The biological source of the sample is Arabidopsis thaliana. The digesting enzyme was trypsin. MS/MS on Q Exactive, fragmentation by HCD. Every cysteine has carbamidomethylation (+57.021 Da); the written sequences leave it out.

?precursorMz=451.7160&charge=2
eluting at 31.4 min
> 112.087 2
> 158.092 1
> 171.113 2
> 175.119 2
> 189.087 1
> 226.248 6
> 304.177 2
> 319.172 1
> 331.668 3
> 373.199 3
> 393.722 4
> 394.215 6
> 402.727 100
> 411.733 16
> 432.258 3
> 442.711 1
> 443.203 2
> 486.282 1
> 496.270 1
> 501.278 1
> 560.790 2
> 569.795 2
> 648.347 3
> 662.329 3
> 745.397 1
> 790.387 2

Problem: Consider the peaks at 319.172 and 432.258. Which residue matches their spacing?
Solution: The match is leucine or isoleucine (L/I): gap 113.086, residue mass 113.084.

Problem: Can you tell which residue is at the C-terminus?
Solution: Residue: arginine (R).

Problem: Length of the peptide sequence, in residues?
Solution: The peptide has 7 residues.

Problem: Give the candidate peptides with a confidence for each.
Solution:
- RFS[Phospho]LSGR | confident

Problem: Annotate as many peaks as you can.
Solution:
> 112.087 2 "R-NH3 immonium"
> 158.092 1 "y1-NH3"
> 171.113 2 "n/a"
> 175.119 2 "y1"
> 189.087 1 "n/a"
> 226.248 6 "n/a"
> 304.177 2 "b2"
> 319.172 1 "y3"
> 331.668 3 "n/a"
> 373.199 3 "b3-H3PO4"
> 393.722 4 "n/a"
> 394.215 6 "n/a"
> 402.727 100 "prec-H3PO4++"
> 411.733 16 "n/a"
> 432.258 3 "y4"
> 442.711 1 "prec-H2O++"
> 443.203 2 "prec-NH3++"
> 486.282 1 "b4-H3PO4"
> 496.270 1 "n/a"
> 501.278 1 "y5-H3PO4"
> 560.790 2 "n/a"
> 569.795 2 "n/a"
> 648.347 3 "y6-H3PO4"
> 662.329 3 "n/a"
> 745.397 1 "n/a"
> 790.387 2 "n/a"

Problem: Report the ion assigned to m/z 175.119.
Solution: m/z 175.119 is due to y1, that is, the last residue (R), charge 1+.

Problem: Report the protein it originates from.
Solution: Chloride channel protein CLC-f (CLC-F, Q8RXR2), residues 59 to 65 (other genes whose proteins hold it: 1).